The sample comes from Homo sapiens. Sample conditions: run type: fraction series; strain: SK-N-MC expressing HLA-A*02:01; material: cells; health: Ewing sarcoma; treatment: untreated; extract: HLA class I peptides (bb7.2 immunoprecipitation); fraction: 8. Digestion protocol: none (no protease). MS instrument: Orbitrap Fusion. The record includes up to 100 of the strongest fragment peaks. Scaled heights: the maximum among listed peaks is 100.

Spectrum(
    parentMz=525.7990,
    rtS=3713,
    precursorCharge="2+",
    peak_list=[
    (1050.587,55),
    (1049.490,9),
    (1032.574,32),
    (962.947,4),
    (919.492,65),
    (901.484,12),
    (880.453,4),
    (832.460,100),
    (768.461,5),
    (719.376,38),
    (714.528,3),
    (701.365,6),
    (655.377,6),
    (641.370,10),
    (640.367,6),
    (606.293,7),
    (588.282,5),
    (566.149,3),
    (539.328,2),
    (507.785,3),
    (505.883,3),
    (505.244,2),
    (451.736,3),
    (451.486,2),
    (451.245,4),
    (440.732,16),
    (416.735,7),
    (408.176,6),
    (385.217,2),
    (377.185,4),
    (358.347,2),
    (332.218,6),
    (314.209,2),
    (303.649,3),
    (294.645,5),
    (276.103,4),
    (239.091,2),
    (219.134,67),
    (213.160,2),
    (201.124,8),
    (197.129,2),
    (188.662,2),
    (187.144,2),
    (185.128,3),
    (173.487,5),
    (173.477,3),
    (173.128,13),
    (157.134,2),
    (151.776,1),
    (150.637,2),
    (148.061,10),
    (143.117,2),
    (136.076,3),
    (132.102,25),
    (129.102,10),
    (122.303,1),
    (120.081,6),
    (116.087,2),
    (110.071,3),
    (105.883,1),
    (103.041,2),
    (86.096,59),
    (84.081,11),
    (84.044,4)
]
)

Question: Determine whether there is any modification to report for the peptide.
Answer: Yes, the peptide is modified: oxidation on M3.

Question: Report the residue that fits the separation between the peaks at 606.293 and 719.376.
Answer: Taking the difference yields 113.083, in agreement with leucine or isoleucine (L/I), residue mass 113.084.

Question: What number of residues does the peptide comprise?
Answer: 9 amino acid residues.

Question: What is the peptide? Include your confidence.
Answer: KTM(ox)QTLLSL [0.99]

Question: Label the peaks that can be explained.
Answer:
  832.460 b7
  219.134 y2
  919.492 b8
  86.096 immonium L/I
  1050.587 precursor
  719.376 b6
  132.102 y1
  901.484 b8-H2O
  84.081 immonium K-NH3
  201.124 y2-H2O
  606.293 b5
  416.735 b7^2
  332.218 y3
  701.365 b6-H2O
  655.377 b6-CH4SO
  768.461 b7-CH4SO
  588.282 b5-H2O
  294.645 b5-H2O^2
  84.044 immonium Q-NH3
  451.245 b8-H2O^2
  276.103 M(ox)Q internal
  377.185 b3
  451.736 b8-NH3^2
  303.649 b5^2
  505.244 b4
  314.209 y3-H2O

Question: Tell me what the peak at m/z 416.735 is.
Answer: Ion: b7^2. m/z: 416.735. Corresponds to the first 7 residues (KTMQTLL), charge 2+.

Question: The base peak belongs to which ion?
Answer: The peak at m/z 832.460 is the ion b7, which here means the first 7 residues (KTMQTLL), charge 1+.

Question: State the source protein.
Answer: Hypoxanthine-guanine phosphoribosyltransferase (HPRT1, P00492), residues 141 to 149.

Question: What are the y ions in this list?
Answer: y1, y2 and y3.